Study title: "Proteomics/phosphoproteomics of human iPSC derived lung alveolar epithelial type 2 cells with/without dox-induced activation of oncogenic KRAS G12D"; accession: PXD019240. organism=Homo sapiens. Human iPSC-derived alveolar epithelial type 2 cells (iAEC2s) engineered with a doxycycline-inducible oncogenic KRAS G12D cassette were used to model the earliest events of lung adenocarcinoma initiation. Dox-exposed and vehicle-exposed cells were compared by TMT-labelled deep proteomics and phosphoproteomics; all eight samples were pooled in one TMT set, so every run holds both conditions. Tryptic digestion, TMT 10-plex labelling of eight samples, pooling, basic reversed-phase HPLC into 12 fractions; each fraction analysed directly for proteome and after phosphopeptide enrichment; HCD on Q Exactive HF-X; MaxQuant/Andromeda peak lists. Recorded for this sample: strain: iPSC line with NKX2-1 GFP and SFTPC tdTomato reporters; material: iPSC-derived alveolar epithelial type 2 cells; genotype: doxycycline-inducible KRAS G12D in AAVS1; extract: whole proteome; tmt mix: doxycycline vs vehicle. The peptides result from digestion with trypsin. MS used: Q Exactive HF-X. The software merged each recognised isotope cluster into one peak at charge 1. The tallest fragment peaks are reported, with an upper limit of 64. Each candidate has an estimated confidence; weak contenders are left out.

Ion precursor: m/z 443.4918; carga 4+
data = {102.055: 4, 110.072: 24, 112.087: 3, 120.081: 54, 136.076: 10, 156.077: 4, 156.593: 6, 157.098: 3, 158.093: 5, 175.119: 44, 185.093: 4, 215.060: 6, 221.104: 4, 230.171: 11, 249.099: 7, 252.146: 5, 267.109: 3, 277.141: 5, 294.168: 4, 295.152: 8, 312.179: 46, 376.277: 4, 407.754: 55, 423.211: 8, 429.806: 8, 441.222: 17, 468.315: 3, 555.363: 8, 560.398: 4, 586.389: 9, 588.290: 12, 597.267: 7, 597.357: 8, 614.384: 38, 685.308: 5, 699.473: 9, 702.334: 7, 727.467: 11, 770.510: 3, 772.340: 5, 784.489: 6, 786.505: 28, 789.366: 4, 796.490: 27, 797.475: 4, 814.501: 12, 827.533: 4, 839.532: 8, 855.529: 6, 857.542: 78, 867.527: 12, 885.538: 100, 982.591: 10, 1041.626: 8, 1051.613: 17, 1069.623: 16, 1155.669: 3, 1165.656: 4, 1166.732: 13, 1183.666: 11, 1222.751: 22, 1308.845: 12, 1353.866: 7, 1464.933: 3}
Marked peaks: 175.119 [y1], 312.179 [y2], 156.593 [y2++], 441.222 [y3], 588.290 [y4], 702.334 [y5], 789.366 [y6], 614.384 [b3], 727.467 [b4], 814.501 [b5], 407.754 [b5++], 885.538 [b6], 982.591 [b7], 1069.623 [b8], 1183.666 [b9], 158.093 [y1-NH3], 294.168 [y2-H2O], 295.152 [y2-NH3], 423.211 [y3-H2O], 685.308 [y5-NH3], 772.340 [y6-NH3], 468.315 [b2-NH3], 597.357 [b3-NH3], 796.490 [b5-H2O], 797.475 [b5-NH3], 867.527 [b6-H2O], 1051.613 [b8-H2O], 1165.656 [b9-H2O], 586.389 [a3], 699.473 [a4], 786.505 [a5], 857.542 [a6], 1041.626 [a8], 1155.669 [a9], 157.098 [internal PS-CO], 185.093 [internal PS], 249.099 [internal EH-H2O], 267.109 [internal EH], 102.055 [E immonium], 110.072 [H immonium], 112.087 [R-NH3 immonium], 120.081 [F immonium], 230.171 [tag ion]
Proposed sequence: (tmt)-RVEISAPSNFEHR, 0.99
Chemical formula: C74[13C]4H124N23[15N]O23
Theoretical neutral mass: 1769.9376 Da
Error: +0.3 ppm
Backbone bonds with an ion: 10 of 12
Protein match: Serine/threonine-protein kinase PAK 4 (PAK4, O96013)
Position in protein: 8-20
Taxon: Homo sapiens